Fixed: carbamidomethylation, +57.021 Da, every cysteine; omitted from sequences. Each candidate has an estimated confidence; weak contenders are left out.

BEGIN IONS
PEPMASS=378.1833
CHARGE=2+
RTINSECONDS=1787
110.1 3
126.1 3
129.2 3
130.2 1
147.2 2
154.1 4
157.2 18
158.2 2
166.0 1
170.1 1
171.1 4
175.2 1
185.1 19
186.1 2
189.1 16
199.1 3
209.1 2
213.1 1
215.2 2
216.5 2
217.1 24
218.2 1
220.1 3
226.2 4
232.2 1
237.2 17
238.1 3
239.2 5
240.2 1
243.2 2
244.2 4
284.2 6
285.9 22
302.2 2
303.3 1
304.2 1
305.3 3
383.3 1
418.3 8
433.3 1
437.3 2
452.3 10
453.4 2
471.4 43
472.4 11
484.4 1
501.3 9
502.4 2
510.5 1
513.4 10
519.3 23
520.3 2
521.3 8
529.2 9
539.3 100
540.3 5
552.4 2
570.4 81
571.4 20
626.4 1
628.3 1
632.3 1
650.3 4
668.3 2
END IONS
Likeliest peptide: SESFSAK, probability 99%
Mods: none
Precursor mass error: +3.1 ppm
Intensity explained: 31%
From protein: Uncharacterized protein (Bd2573, Q6MK40)
Peak labels:
y(1)-18 129.2
a(2) 189.1
b(2)-18 199.1
b(2) 217.1
y(3) 305.3
y(4) 452.3
y(4) M+1 453.4
y(5) 539.3
y(5) M+1 540.3
y(6)-18 650.3
y(6) 668.3

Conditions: Experimental condition: organism: Bdellovibrio bacteriovorus; material: cells; extract: sucrose gradient top fraction (soluble cytosolic proteins); method: LTQ Orbitrap Velos, CID, 120 min stepped gradient. The enzyme used for digestion was trypsin. Fragmentation technique: CID. Fragments were measured at unit resolution, so match them within 0.5 m/z.